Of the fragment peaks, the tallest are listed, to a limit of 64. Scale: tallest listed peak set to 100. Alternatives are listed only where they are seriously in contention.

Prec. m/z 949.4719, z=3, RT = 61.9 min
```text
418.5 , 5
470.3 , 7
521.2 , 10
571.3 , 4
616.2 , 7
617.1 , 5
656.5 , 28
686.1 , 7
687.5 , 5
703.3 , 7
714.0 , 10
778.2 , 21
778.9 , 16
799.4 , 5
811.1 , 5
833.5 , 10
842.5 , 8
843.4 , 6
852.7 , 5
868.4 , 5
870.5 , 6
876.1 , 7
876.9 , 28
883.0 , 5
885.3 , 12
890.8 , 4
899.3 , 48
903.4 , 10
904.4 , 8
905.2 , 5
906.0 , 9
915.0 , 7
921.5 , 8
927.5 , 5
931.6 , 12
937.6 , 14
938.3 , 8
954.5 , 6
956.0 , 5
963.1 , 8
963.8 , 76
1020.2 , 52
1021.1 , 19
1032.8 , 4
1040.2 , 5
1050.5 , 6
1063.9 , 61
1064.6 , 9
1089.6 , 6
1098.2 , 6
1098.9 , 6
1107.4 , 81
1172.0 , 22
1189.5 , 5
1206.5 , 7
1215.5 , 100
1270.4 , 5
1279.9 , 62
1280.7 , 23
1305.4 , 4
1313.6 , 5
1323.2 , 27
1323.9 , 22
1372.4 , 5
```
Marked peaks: y4 = 470.3, y9(2+) = 521.2, y12(2+) +GLT = 656.5, y13(2+) +D = 714.0, y14(2+) +E = 778.2, y15(2+) +Q = 842.5, y16(2+) +L = 899.3, y17(2+) +E = 963.8, y18(2+) +I = 1020.2, y19(2+) +S = 1063.9, y20(2+) +S = 1107.4, y21(2+) +E = 1172.0, y22(2+) +S = 1215.5, y23(2+) +E = 1279.9, y24(2+) +S = 1323.2, b9 = 921.5, b10 +E = 1050.5, y15-H2O(2+) = 833.5, b6-H2O = 616.2, b9-H2O = 903.4
Shortlist:
- NSSESESSIELQEDGLTDLSVRPVVR (very high)
Monoisotopic mass: 2845.3941 Da; Share of listed intensity explained: 65%; Bond coverage: 15 of 25; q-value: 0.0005; Organism: Mus musculus; Neutral mass: 2845.394 Da

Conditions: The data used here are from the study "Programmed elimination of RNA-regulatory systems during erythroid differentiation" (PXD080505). Organisms in this study: Homo sapiens and Mus musculus. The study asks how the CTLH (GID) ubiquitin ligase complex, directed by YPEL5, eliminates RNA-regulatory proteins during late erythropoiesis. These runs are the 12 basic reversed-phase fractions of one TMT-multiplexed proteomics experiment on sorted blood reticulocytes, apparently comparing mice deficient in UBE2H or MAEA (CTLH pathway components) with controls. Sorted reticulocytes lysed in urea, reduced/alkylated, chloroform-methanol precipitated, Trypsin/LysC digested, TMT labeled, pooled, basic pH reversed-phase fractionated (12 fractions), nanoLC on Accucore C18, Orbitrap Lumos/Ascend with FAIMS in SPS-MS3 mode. Sample details: material: sorted blood reticulocytes; method: TMT multiplexed, SPS-MS3 with FAIMS; fraction: BPRP fraction 04. Protease used: trypsin. Precursors were fragmented using CID. Fragment tolerance: 0.5 m/z.